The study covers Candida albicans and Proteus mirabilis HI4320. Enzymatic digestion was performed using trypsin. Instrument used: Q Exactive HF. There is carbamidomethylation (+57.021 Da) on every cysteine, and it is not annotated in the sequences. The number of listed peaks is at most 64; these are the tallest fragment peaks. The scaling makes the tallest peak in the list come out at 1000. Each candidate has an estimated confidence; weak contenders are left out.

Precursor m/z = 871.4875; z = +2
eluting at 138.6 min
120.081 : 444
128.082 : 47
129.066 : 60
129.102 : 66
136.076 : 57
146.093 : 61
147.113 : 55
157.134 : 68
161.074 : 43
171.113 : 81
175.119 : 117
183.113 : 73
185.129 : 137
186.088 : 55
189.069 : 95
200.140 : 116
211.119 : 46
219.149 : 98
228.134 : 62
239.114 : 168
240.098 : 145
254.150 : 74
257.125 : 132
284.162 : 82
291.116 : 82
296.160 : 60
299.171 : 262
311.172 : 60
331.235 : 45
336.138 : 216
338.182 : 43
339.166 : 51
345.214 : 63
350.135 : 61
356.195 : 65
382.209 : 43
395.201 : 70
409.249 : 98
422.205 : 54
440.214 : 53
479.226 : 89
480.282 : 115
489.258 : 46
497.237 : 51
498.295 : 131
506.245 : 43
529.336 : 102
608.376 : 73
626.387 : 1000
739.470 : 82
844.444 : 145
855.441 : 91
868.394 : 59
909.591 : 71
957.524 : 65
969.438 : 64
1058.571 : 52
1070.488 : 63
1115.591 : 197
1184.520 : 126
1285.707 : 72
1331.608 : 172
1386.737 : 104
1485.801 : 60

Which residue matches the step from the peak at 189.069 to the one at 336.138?
Difference 147.069, in line with phenylalanine (F) (residue mass 147.068).

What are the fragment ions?
147.113: y1; 331.235: y3; 529.336: y5; 626.387: y6; 739.470: y7; 909.591: y9; 189.069: b2; 336.138: b3; 506.245: b5; 129.102: y1-H2O; 200.140: y2-H2O; 608.376: y6-H2O; 161.074: a2; 296.160: int. PPT; 409.249: int. LPPT; 480.282: int. PPTLA; 120.081: immonium F

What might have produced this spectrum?
GMFVAAQQGILPPTLAK - firm, 99%
Likely interfering peptide: LANIFNTTSAWEYGR (2+), giving 175.119: y1; 185.129: b2; 299.171: b3; 868.394: y7; 969.438: y8; 1070.488: y9; 1331.608: y11